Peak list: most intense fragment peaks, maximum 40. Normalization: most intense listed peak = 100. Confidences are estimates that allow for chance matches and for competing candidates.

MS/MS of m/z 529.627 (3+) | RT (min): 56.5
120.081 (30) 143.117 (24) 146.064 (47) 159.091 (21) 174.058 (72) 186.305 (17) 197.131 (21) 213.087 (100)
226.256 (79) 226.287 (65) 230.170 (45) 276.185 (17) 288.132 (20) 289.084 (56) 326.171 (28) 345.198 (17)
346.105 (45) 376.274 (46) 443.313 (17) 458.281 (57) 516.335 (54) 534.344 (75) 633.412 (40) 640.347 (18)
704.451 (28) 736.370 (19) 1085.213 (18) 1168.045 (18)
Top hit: [+42.0106]-MDGIVPDIAVGTK[+229.1629]
How sure: 99%
Modifications: acetylation on the N-terminus and a TMT 6/10/11-plex tag on K13
Molecular formula: C67[13C]4H120N15[15N]O22S
Calculated monoisotopic mass: 1585.8588 Da
Backbone bonds with an ion: 7 of 12
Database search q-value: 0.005
Protein's organism: Homo sapiens
Identified fragments: y1 +K[+229.1629] (376.274), y3 +GT (534.344), y4 +V (633.412), y5 +A (704.451), b1 +[+42.0106]-M (174.058), b2 +D (289.084), b3 +G (346.105), y3-18 (516.335), a1 (146.064), int(PD) (213.087), int(PDI) (326.171), tag ion (230.170)

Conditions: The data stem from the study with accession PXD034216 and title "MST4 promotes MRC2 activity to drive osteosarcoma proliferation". The specimen is from Homo sapiens. The study examines how the kinase MST4 drives osteosarcoma cell proliferation. SaOS-2 osteosarcoma cells overexpressing MST4 were compared with empty-vector control cells (three dish replicates each) by TMT-labelled quantitative proteomics, with follow-up PRM validation and siRNA knockdown of candidate proteins. Recorded for this sample: strain: SaOS-2; material: osteosarcoma cells; tmt mix: MST4 overexpression and empty vector control, three replicates each. The proteins were cleaved with trypsin. The spectra come from Orbitrap Fusion, and fragmentation was by HCD.